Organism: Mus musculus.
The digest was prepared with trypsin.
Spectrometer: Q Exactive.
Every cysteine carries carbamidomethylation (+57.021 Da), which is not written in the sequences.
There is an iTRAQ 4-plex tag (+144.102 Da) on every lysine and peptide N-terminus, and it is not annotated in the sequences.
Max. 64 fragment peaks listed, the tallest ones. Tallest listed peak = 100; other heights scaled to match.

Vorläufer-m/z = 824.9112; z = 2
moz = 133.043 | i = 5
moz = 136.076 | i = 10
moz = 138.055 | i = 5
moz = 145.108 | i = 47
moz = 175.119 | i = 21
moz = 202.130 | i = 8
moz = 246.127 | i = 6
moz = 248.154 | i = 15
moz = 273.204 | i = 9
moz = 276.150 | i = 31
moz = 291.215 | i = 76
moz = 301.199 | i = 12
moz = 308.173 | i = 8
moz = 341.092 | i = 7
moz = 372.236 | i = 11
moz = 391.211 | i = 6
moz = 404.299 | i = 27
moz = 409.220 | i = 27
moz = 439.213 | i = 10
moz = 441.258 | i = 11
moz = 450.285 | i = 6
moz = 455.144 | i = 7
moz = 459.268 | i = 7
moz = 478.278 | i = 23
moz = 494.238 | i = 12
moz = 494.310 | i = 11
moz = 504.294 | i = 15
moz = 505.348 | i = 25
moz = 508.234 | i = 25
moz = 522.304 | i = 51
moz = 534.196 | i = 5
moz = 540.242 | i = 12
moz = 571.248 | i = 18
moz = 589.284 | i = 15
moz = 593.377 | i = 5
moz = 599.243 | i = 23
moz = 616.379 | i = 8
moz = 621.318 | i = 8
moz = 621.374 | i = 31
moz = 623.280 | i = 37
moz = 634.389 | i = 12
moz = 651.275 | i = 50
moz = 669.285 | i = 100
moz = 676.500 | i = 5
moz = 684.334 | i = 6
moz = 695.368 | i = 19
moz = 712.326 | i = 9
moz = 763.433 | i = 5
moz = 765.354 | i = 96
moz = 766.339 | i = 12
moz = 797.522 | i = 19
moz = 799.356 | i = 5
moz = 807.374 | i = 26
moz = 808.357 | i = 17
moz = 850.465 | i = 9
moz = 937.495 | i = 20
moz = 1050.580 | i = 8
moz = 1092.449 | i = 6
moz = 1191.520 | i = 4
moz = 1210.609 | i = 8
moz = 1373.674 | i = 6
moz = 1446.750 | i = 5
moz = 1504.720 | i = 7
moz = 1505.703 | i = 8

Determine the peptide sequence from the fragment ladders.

Precursor m/z = 824.9112, charge = 2+, neutral mass = 1647.808 Da.

y series, C-terminal residue first, counted from water plus a proton (19.018):
y1 291.215: +272.197 = K(+144.10)
y2 404.299: +113.084 = L/I
y3 505.348: +101.049 = T
y4 634.389: +129.041 = E
y5 763.433: +129.044 = E
y6 850.465: +87.032 = S
y7 937.495: +87.030 = S
y8 1050.580: +113.085 = L/I
y9 1210.609: +160.029 = C(+57.02)
y10 1373.674: +163.065 = Y
Gap from the last y ion to MH+: 275.14 = M with the terminal +144.10

b fragments, read from the N-terminus, starting with one proton (1.007):
b1 276.150: +275.143 = M with the terminal +144.10
b2 439.213: +163.063 = Y
b3 599.243: +160.030 = C(+57.02)
b4 712.326: +113.083 = L/I
b5 799.356: +87.030 = S

Sequence matched: MYCLSSEETLK (theoretical mass 1647.809 Da). The masses do not tell L from I, so that choice is not read from the ladders.

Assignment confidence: near certain
Marked peaks:
m/z 291.215: y1
m/z 145.108: intact tag
m/z 276.150: b1
m/z 404.299: y2
m/z 505.348: y3
m/z 599.243: b3
m/z 937.495: y7
m/z 571.248: a3
m/z 248.154: a1
m/z 634.389: y4
m/z 439.213: b2
m/z 136.076: Imm-Y
m/z 850.465: y6
m/z 712.326: b4
m/z 273.204: y1-H2O
m/z 616.379: y4-H2O
m/z 1050.580: y8
m/z 1210.609: y9
m/z 684.334: a4
m/z 1373.674: y10
m/z 133.043: Imm-C(cam)
m/z 799.356: b5
m/z 763.433: y5